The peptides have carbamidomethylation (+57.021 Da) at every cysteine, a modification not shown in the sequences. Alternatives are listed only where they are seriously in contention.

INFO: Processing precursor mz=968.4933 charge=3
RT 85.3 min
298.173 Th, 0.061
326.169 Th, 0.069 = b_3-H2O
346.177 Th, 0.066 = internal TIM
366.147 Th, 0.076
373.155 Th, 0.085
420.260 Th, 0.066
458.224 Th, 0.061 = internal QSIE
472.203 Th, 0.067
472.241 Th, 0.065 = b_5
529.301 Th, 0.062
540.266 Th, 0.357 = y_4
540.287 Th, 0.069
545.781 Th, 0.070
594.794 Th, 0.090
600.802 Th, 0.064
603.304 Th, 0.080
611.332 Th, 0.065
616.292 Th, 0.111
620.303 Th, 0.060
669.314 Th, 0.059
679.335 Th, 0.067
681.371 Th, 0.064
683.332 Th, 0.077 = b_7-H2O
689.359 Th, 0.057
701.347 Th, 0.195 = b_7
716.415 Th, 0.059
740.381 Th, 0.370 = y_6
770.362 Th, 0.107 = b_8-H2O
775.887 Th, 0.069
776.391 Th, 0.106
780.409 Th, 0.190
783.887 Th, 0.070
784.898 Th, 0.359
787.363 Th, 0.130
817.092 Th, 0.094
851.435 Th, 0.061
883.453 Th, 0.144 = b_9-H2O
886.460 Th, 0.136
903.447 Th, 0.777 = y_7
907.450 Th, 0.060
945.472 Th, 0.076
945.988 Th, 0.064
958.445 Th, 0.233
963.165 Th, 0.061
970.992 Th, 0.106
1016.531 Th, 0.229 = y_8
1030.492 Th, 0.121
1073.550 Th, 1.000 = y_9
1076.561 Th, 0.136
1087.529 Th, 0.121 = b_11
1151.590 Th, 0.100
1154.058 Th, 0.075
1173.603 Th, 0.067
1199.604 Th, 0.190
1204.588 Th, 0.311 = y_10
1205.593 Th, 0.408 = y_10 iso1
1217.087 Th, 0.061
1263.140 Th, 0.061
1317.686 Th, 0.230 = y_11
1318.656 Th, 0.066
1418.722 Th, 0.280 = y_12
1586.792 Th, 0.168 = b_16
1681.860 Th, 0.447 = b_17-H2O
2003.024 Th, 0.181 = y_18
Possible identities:
* ELTAGTQSIEGLGDITIMGLYTVYETK (prob. 99%)
Modifications: none
Chemical formula: C128H207N29O45S
Share of listed intensity explained: 58%
Bond coverage: 12 of 26
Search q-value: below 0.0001
Observed mass: 2902.458 Da
Residues whose order the peaks leave open: E1-G5, T6-Q7, S8-I9, E10-G11, L12-I15, T22-V23, Y24-K27

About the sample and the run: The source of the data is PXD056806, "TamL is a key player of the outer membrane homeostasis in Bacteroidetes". Taxonomy: Flavobacterium johnsoniae. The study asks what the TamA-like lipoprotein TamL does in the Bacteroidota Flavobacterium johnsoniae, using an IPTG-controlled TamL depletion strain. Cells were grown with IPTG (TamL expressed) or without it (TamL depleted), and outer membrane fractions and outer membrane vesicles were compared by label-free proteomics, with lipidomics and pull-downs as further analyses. The sample: medium: CYE medium. Enzyme: trypsin. MS used: timsTOF Pro.